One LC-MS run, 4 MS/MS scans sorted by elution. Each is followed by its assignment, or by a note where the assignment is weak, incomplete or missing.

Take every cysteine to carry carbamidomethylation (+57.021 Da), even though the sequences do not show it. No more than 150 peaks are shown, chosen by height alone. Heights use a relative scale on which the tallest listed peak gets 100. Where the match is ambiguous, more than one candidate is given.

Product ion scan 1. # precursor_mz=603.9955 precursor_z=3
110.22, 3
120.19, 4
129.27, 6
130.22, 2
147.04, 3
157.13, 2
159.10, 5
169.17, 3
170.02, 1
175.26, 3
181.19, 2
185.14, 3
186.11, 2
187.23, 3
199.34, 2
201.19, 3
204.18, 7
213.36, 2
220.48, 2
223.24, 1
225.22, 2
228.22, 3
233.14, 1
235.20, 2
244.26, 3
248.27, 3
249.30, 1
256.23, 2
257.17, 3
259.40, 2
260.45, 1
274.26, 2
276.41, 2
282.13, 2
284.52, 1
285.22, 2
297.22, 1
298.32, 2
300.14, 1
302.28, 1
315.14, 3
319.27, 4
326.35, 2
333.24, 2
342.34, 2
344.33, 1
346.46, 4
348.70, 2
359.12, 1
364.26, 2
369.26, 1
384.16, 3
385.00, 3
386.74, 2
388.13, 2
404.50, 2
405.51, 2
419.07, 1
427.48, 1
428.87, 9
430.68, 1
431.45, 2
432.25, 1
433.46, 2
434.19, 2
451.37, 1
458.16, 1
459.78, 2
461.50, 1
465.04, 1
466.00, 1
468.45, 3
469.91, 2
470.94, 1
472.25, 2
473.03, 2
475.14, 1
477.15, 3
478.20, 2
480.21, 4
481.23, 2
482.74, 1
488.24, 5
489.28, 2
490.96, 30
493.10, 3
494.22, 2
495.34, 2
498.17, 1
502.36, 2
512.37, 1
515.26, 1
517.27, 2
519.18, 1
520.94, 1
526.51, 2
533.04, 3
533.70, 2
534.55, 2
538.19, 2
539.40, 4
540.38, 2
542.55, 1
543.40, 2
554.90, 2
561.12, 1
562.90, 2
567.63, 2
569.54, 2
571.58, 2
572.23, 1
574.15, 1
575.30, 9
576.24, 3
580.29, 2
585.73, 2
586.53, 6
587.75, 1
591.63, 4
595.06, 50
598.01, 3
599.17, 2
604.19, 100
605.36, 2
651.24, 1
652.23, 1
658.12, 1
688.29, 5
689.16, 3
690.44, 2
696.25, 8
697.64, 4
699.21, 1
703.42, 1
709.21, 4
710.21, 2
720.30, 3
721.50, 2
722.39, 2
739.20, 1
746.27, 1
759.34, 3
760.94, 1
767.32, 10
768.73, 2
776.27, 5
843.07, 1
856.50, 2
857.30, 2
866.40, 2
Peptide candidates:
1. RPAGGSLGAVSPALSGGQAR with an M+1 precursor (0.90)
Taxon: Mus musculus
Peak labels: y9 2+ (428.87), y5 (488.24), y5 isotope (489.28), y6 (575.30), y6 isotope (576.24), y7 (688.29), b8 (696.25), y8 (759.34), b9 (767.32), b10 (866.40)

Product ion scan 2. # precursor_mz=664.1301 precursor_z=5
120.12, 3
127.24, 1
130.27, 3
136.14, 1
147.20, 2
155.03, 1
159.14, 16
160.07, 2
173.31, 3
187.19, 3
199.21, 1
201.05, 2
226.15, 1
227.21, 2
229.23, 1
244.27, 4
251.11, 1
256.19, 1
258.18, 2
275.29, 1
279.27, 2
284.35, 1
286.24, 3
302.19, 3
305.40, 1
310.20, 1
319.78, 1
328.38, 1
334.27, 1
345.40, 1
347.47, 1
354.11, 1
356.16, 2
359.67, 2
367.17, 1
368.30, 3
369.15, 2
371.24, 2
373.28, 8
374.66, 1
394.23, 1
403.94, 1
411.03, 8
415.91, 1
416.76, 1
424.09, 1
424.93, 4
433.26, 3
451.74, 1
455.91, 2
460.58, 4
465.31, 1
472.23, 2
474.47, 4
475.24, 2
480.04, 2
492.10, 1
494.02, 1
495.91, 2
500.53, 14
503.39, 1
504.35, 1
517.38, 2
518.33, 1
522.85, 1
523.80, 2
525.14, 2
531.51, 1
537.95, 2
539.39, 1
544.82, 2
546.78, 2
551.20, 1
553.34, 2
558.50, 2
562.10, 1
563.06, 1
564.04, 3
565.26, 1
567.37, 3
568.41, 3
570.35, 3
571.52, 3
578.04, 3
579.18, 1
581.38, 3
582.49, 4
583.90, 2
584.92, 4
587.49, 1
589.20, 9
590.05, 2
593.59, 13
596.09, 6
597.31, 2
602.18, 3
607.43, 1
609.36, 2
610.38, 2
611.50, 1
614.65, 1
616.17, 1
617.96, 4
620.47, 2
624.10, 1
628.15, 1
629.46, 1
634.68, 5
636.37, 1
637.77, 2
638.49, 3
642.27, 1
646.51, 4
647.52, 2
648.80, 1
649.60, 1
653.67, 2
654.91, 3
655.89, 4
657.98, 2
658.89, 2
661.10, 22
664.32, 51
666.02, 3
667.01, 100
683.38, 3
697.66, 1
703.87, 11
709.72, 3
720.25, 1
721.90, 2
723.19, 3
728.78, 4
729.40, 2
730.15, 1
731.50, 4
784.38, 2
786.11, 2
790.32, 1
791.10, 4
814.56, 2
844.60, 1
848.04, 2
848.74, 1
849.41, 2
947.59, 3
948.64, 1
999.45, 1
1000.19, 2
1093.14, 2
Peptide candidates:
1. VDHQTGPIVWGEPGTN(deam)GQHAFYQLIHQGTK (0.80)
2. VDHQTGPIVWGEPGTNGQHAFYQLIHQGTK with an M+1 precursor (0.05)
3. VDHQTGPIVWGEPGTNGQ(deam)HAFYQLIHQGTK (0.05)
Taxon: Mus musculus
Peak labels under the best match: Imm-F (120.12), Imm-W (159.14), a2 (187.19), y4 (433.26), y5 (570.35), b5 (581.38), b6 (638.49), y18 3+ (667.01), y6 (683.38), y19-H2O 3+ (703.87), b9 (947.59), b9 isotope (948.64)

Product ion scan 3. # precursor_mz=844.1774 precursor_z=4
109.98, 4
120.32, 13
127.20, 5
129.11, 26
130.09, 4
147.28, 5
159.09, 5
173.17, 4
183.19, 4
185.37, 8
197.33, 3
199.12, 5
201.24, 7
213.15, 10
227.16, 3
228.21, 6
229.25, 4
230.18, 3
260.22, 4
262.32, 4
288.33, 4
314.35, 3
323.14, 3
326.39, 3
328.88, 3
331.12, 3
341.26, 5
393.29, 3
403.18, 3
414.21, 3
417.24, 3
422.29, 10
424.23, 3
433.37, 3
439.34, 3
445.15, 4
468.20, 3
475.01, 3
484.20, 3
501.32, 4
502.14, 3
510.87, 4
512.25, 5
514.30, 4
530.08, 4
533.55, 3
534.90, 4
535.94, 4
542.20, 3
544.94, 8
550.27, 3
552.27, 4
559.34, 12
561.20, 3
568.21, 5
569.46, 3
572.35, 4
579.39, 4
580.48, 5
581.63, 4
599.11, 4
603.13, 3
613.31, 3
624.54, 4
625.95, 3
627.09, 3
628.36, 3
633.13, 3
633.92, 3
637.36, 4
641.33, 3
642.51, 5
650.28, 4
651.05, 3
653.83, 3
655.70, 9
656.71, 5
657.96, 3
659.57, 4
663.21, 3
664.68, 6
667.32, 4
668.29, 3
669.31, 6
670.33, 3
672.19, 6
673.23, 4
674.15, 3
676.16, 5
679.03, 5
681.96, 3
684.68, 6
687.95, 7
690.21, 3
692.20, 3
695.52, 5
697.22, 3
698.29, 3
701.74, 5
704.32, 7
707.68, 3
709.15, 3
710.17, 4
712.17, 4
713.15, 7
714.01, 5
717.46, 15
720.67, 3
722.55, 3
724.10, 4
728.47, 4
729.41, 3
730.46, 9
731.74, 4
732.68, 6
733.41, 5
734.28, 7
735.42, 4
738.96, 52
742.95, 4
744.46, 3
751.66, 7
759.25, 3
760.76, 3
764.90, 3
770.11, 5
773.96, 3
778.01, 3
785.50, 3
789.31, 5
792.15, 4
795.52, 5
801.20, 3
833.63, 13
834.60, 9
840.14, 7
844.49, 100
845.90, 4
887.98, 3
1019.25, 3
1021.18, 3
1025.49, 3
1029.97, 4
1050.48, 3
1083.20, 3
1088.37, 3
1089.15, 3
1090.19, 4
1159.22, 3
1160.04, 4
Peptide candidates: none found

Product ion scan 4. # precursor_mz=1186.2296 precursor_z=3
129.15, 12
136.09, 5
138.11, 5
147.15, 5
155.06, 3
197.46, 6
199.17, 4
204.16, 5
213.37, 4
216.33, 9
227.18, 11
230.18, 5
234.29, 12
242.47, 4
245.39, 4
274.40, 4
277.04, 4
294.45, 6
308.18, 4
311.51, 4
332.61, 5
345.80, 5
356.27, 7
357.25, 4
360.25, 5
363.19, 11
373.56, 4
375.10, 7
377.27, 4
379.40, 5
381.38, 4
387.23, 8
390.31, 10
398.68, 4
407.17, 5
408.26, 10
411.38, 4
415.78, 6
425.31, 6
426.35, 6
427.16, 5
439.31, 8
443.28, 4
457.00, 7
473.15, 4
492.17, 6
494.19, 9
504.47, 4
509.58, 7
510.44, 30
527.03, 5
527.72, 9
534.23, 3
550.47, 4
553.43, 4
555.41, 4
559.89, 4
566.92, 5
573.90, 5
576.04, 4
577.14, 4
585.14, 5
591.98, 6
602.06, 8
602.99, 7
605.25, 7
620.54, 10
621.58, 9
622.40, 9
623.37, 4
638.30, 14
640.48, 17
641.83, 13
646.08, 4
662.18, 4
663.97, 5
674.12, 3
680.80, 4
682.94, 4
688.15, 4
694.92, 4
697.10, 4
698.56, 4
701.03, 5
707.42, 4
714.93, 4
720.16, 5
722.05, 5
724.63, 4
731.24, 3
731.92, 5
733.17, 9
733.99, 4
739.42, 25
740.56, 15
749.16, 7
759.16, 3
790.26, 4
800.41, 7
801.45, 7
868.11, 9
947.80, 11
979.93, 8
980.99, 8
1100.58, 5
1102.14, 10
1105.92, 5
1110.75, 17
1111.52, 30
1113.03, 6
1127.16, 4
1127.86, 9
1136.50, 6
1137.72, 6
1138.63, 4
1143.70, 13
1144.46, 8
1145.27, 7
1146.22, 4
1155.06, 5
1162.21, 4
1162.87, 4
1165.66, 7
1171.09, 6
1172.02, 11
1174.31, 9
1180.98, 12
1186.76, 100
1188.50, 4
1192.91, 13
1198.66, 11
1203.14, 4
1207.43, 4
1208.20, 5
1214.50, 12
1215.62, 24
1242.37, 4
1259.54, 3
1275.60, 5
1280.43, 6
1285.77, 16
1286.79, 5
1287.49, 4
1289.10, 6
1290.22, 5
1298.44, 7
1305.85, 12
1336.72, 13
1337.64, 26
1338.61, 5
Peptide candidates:
1. KSPLTICFPEYPGSNTYEDAAAYIQTQFESK with an M+1 precursor (0.45)
2. KSPLTICFPEYPGSN(deam)TYEDAAAYIQTQFESK (0.25)
3. KSPLTICFPEYPGSNTYEDAAAYIQ(deam)TQFESK (0.10)
4. other (0.20)
Peak labels under the best match: y1-H2O (129.15), Imm-Y (136.09), y1 (147.15), b2 or y2-H2O (216.33), y2 (234.29), y3 (363.19), y4 (510.44), y5 (638.30), b6 (640.48), y6 (739.42), y6 isotope (740.56), b7 (800.41), b19 2+ (1100.58), y20 2+ (1110.75), y9 (1143.70), b21 2+ (1172.02), b22 2+ (1207.43), y10 (1214.50), y11 (1285.77), y11 isotope (1286.79), b11 (1336.72)

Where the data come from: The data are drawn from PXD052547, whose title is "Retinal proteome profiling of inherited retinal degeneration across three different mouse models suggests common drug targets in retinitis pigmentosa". The sample originates from Mus musculus. The study profiles the retinal proteome of three inherited retinal degeneration mouse models (rd10, RhoP23H/WT and Rpe65 knockout) against age- and sex-matched wild-type mice to find shared disease pathways and drug targets in retinitis pigmentosa. Cohorts were raised at two institutions and measured in three facilities with data-dependent or data-independent acquisition. The runs here are P23H heterozygous retinas from one data-dependent acquisition cohort. Recorded for this sample: material: retina; genotype: RhoP23H/WT heterozygous; health: retinitis pigmentosa model (autosomal dominant). Digestion protease: trypsin. MS2 spectra: HCD, acquired on Orbitrap Fusion Lumos. Fragment masses are of low resolution, good to about 0.5 m/z.